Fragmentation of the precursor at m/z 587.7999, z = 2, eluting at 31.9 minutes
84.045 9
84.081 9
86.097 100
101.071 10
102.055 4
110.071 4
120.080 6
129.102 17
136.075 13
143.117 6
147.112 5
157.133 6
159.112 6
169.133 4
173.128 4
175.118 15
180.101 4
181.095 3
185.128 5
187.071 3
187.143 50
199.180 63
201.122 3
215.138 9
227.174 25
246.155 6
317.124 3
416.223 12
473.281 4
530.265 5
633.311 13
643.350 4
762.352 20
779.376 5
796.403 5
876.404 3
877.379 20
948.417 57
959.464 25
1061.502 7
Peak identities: y(1) +R (175.118); y(2) +A (246.155); y(4) +NL (473.281); y(5) +C[Carbamidomethyl] (633.311); y(6) +E (762.352); y(7) +D (877.379); y(8) +A (948.417); y(9) +L (1061.502); b(2) +LL (227.174); a(2) (199.180); LA-CO internal (157.133); LA internal (185.128); AD internal (187.071); imm. E-H2O (84.045); imm. L/I (86.097); imm. E (102.055)
Interpretation: LLADEC[Carbamidomethyl]NLAR
Certainty: 99%
Molecular formula: C48H83N15O17S
Error: +3.4 ppm
Cleavages seen: 8 of 9
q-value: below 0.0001
From protein: Uncharacterized protein (PTTT1_LOCUS39335, A0A8J9X6U3)
Location: 244-253
Organism: Phaeodactylum tricornutum
Order not shown by the fragments: N7-L8

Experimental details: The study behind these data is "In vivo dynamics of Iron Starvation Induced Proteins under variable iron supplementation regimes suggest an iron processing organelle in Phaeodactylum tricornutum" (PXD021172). The biological source of the sample is Phaeodactylum tricornutum. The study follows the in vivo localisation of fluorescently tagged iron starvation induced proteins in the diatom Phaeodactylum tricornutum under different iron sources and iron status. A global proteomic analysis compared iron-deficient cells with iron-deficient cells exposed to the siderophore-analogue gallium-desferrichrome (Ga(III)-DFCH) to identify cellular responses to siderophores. The sample: material: cells. Digest: trypsin. For these measurements the instrument was Q Exactive Plus.